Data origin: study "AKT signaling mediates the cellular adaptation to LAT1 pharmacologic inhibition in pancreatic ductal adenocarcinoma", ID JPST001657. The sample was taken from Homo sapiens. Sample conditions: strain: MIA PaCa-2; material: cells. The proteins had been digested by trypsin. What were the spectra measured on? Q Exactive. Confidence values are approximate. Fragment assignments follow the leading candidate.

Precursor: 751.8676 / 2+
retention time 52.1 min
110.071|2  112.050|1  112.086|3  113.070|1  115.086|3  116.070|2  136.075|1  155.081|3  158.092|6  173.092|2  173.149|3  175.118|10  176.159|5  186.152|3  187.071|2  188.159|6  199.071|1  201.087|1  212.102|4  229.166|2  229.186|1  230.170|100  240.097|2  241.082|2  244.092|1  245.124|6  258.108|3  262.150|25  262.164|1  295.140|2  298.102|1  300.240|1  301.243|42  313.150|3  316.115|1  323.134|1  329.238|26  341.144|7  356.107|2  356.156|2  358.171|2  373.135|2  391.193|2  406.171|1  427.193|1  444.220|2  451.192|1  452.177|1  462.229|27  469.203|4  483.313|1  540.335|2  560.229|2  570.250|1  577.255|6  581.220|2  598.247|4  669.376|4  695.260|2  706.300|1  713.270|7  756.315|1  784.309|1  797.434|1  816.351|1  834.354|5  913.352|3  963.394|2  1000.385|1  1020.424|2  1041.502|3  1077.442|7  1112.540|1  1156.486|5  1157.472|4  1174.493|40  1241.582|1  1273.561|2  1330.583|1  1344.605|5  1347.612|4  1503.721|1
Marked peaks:
175.118: y1+ +R
262.150: y2+ +S
391.193: y3+ +E
462.229: y4+ +A
577.255: y5+ +D
706.300: y6+ +E
834.354: y7+ +Q
963.394: y8+ +E
1020.424: y9+ +G
1077.442: y10+ +G
1174.493: y11+ +P
329.238: b1+ +[+229.1629]-V
483.313: b3+ +PG
540.335: b4+ +G
669.376: b5+ +E
797.434: b6+ +Q
1041.502: b8+ +ED
1112.540: b9+ +A
1241.582: b10+ +E
158.092: y1-NH3+
245.124: y2-NH3+
444.220: y4-H2O+
560.229: y5-NH3+
816.351: y7-H2O+
1156.486: y11-H2O+
1157.472: y11-NH3+
301.243: a1+
155.081: int PG
173.092: int AE-CO
187.071: int GE
201.087: int AE
212.102: int PGG
240.097: int EQ-H2O
244.092: int GGE
258.108: int EQ
298.102: int EDA-H2O
316.115: int EDA
341.144: int PGGE
373.135: int QED
469.203: int PGGEQ
598.247: int PGGEQE
112.086: Imm-R-NH3
230.170: cleaved tag
Candidate sequences: {"[+229.1629]-VPGGEQEDAESR": "99%"}
PTMs: a TMT 6/10/11-plex tag on the N-terminus
Formula: C58[13C]4H100N17[15N]O25
Calculated monoisotopic mass: 1501.7212 Da
Error: -0.3 ppm
Share of listed intensity explained: 81%
Bonds covered: 11 of 11
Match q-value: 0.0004
Source protein: E3 ubiquitin-protein ligase RNF213 (RNF213, Q63HN8)
Protein positions: 3029-3040
Protein's organism: Homo sapiens
Precursor neutral mass: 1501.721 Da
Order taken from the database: none